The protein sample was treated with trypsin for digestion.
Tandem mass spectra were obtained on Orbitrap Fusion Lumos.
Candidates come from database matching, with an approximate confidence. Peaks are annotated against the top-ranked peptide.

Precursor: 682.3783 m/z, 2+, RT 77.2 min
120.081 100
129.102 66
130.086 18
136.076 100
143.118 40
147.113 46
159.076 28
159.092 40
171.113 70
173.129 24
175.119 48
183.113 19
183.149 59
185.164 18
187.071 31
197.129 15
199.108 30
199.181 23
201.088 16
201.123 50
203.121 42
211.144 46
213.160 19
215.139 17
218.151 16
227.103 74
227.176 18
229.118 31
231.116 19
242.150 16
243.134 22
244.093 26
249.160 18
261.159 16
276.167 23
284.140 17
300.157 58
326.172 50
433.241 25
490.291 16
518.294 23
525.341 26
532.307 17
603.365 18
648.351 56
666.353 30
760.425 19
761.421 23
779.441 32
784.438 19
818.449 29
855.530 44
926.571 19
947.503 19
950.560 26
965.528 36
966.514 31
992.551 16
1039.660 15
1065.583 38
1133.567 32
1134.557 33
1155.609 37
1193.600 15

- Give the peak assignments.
  Imm-F 120.081, y1-H2O+ 129.102, y1-NH3+ 130.086, a2+ 143.118, y1+ 147.113, Imm-W 159.092, b2+ 171.113, y2-NH3+ 201.123, y2+ 218.151, b3+ 300.157, y5+ 648.351, y6+ 761.421, y7+ 818.449, y8+ 965.528

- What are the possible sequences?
  1. VAEVFGLPWFAK: secure, 99%